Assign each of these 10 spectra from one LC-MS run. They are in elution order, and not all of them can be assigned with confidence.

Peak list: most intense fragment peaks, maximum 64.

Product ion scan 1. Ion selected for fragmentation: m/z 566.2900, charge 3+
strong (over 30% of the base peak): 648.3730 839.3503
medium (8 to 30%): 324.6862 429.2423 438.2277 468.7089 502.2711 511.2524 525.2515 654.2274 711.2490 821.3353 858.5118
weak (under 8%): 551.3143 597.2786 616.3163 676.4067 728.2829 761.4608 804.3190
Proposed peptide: AIESNDGKPLPLYQK + an aluminium ion in place of three protons (+23.958 Da) (site open)
Match confidence: 0.90
Precursor neutral mass: 1695.848 Da
Explained peaks: 324.6862 is y5²⁺; 438.2277 is y3; 468.7089 is b9²⁺; 525.2515 is b10²⁺; 551.3143 is y4; 648.3730 is y5; 654.2274 is b6; 711.2490 is b7; 761.4608 is y6; 821.3353 is b8-H2O; 839.3503 is b8; 858.5118 is y7

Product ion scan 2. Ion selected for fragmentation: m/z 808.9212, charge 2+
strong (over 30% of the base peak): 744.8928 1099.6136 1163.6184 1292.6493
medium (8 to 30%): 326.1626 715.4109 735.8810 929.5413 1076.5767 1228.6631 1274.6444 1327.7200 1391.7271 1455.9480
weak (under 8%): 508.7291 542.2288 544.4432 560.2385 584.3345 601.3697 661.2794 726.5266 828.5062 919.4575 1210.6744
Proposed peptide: GAPVESM[Oxidation]TLNQQVVK
Match confidence: 0.99
Calculated monoisotopic mass: 1615.8240 Da | Explained intensity: 86% | Precursor neutral mass: 1615.828 Da | Peptide ends: one end was not made by the enzyme
Explained peaks: 560.2385 is internal PVESM[Oxidation]; 584.3345 is y5-NH3; 601.3697 is y5; 715.4109 is y6; 735.8810 is y13-H2O²⁺; 744.8928 is y13²⁺; 828.5062 is y7; 929.5413 is y8; 1076.5767 is y9; 1099.6136 is y10-CH4SO; 1163.6184 is y10; 1228.6631 is y11-CH4SO; 1274.6444 is y11-H2O; 1292.6493 is y11; 1327.7200 is y12-CH4SO; 1391.7271 is y12

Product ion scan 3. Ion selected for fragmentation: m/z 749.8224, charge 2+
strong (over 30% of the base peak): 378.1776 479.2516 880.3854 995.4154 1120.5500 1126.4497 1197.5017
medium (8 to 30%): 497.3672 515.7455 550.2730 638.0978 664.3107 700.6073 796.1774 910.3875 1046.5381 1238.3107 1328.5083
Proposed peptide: GIMAMDESNATC[+71.0371]GK
Match confidence: 0.90
Precursor neutral mass: 1497.630 Da
Explained peaks: 378.1776 is y3; 550.2730 is y5; 664.3107 is y6; 880.3854 is y8; 995.4154 is y9; 1126.4497 is y10; 1197.5017 is y11; 1328.5083 is y12

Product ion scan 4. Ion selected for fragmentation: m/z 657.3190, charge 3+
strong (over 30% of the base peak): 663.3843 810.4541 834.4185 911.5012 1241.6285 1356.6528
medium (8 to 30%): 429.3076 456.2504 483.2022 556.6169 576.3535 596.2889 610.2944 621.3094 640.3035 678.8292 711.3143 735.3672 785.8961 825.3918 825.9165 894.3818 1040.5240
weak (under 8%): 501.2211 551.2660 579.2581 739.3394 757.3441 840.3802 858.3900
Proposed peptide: QC[+71.0371]PTIDGGSETFSFKPGK
Match confidence: 0.90
From protein: Oxygen-evolving enhancer protein 1-1, chloroplastic (PSBO1, P23321) | Species: Arabidopsis thaliana | Precursor neutral mass: 1968.935 Da
Explained peaks: 456.2504 is y8²⁺; 483.2022 is b4-H2O; 501.2211 is b4; 556.6169 is y16³⁺; 576.3535 is y5; 596.2889 is b5-H2O; 621.3094 is y12²⁺; 663.3843 is y6; 678.8292 is y13²⁺; 711.3143 is b6-H2O; 735.3672 is y14²⁺; 785.8961 is y15²⁺; 810.4541 is y7; 825.9165 is y16-NH3²⁺; 834.4185 is y16²⁺; 911.5012 is y8; 1040.5240 is y9; 1241.6285 is y12; 1356.6528 is y13

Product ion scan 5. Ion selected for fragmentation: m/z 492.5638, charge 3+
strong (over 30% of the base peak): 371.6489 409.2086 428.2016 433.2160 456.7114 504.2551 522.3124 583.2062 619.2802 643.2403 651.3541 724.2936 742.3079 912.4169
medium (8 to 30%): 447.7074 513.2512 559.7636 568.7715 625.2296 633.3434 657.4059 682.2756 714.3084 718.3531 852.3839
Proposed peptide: GGYEITIVDASNGR, carrying an aluminium ion in place of three protons (+23.958 Da) at an undetermined site
Match confidence: 0.40
Alternative assignments: none of these (confidence 0.60)
Precursor neutral mass: 1474.670 Da
Explained peaks: 428.2016 is y8²⁺; 433.2160 is y4; 504.2551 is y5; 625.2296 is y6-H2O; 643.2403 is y6; 724.2936 is y7-H2O; 742.3079 is y7

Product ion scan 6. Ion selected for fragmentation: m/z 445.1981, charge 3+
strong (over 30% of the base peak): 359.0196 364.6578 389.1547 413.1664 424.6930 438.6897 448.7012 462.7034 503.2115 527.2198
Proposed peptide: unknown
Precursor neutral mass: 1332.572 Da

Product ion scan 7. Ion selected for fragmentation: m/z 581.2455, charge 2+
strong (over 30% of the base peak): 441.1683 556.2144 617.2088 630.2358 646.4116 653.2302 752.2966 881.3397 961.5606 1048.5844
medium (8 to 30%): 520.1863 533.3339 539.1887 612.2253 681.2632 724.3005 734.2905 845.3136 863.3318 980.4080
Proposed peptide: AEQWNVEVY, carrying an aluminium ion in place of three protons (+23.958 Da) at an undetermined site
Match confidence: 0.90
Precursor neutral mass: 1160.476 Da
Explained peaks: 539.1887 is b4; 653.2302 is b5; 724.3005 is a6; 734.2905 is b6-H2O; 752.2966 is b6; 863.3318 is b7-H2O; 881.3397 is b7; 980.4080 is b8

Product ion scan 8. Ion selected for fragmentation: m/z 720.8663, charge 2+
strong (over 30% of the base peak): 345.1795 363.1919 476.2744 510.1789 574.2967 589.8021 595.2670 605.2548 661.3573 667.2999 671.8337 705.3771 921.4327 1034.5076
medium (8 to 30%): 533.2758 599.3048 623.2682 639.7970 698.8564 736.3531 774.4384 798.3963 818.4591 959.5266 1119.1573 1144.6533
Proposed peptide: AEIGDLITQLESK, carrying an aluminium ion in place of three protons (+23.958 Da) at an undetermined site
Match confidence: 0.40
Alternative assignments: none of these (confidence 0.60)
Precursor neutral mass: 1439.718 Da
Explained peaks: 345.1795 is y3-H2O; 363.1919 is y3; 476.2744 is y4; 510.1789 is b5; 595.2670 is a6; 605.2548 is b6-H2O; 623.2682 is b6; 705.3771 is y6; 736.3531 is b7; 818.4591 is y7

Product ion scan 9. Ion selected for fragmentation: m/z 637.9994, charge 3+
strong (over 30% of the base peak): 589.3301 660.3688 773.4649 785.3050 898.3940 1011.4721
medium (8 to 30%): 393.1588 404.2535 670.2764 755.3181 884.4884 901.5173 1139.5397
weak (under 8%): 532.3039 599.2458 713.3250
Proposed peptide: no confident match
Precursor neutral mass: 1910.976 Da

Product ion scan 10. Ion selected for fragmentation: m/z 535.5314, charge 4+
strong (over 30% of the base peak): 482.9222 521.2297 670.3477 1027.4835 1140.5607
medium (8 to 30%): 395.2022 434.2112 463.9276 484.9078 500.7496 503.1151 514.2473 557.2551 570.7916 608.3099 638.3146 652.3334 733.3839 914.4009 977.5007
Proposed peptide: no peptide assigned
Precursor neutral mass: 2138.096 Da

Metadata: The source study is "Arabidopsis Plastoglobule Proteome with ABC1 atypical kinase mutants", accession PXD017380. Species: Arabidopsis thaliana. Experimental condition: strain: Col-0; time: 2.5 weeks growth; medium: soil, 16 hour photoperiod. For digestion, trypsin was used. For these measurements the instrument was Q Exactive.